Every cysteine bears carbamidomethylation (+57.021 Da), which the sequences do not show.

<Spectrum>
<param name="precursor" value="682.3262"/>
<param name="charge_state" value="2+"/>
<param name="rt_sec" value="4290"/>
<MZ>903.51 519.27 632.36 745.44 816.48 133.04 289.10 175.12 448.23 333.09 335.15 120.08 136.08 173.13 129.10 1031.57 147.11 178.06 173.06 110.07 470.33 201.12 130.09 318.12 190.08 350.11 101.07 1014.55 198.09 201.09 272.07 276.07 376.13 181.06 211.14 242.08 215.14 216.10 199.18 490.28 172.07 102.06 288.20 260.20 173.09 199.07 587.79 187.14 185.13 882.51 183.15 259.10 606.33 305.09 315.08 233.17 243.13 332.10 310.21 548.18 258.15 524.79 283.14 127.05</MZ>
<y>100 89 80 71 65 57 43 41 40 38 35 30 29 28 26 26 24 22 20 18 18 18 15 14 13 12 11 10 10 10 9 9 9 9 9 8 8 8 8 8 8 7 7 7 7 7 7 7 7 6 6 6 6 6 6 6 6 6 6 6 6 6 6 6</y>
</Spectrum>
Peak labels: [(175.12, "y1"), (335.15, "y2"), (448.23, "y3"), (519.27, "y4"), (632.36, "y5"), (745.44, "y6"), (816.48, "y7"), (903.51, "y8"), (1031.57, "y9"), (173.06, "b2"), (333.09, "b3"), (548.18, "b5"), (318.12, "y2-NH3"), (1014.55, "y9-NH3"), (587.79, "y10-NH3^2"), (315.08, "b3-H2O"), (305.09, "a3"), (185.13, "int AL"), (198.09, "int QS-H2O"), (216.10, "int QS"), (276.07, "int DC"), (289.10, "int CQ"), (376.13, "int CQS"), (101.07, "Imm-Q"), (133.04, "Imm-C(cam)")]
Call: GDCQSALLALCR 0.99
Modified residues: only the fixed ones
Elemental formula: C54H94N18O19S2
Error: -0.4 ppm
Intensity explained: 65%
Bond coverage: 10 of 11
Protein match: Annexin A9 (ANXA9, O76027)
Residues: 330-341
Taxon: Homo sapiens
Residues whose order the peaks leave open: G1-D2

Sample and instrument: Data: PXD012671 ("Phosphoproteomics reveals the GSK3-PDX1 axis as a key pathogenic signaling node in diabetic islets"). Organisms in this study: Homo sapiens and Mus musculus. The study maps proteome and phosphoproteome remodeling in pancreatic islets of obese diabetic mice versus controls and in human islets chronically exposed to high glucose, to identify signaling nodes such as GSK3-PDX1 that control insulin secretion. Only one human islet run is present here. Recorded for this sample: material: pancreatic islets. enzyme=trypsin. Spectra were recorded on Q Exactive using HCD fragmentation.